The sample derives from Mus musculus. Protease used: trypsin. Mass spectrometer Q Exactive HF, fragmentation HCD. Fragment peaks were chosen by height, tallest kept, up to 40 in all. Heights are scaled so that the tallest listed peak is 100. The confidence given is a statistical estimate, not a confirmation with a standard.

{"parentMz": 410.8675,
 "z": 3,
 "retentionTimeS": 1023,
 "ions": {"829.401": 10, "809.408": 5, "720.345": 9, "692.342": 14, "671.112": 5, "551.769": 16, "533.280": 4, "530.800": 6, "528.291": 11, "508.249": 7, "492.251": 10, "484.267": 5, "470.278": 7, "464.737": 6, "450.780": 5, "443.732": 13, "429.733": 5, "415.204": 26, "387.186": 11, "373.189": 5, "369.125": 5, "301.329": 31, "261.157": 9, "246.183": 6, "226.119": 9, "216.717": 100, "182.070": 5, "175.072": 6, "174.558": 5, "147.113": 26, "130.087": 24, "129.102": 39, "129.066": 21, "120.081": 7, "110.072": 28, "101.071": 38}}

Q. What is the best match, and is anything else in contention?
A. GASSVHCQSLNK, 99%

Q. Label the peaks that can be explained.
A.
| m/z | ion |
|---|---|
| 101.071 | a2 |
| 110.072 | immonium H |
| 129.066 | b2 |
| 129.102 | y1-H2O |
| 130.087 | y1-NH3 |
| 147.113 | y1 |
| 175.072 | internal SS |
| 261.157 | y2 |
| 415.204 | y7^2 |
| 464.737 | y8^2 |
| 508.249 | y9^2 |
| 551.769 | y10^2 |
| 692.342 | y6 |
| 829.401 | y7 |

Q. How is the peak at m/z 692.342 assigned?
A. The peak at m/z 692.342 belongs to y6, i.e. the last 6 residues (CQSLNK), charge 1+.

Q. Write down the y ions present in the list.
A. y1, y2, y6, y7, y8, y9 and y10.

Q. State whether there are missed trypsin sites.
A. No missed cleavages.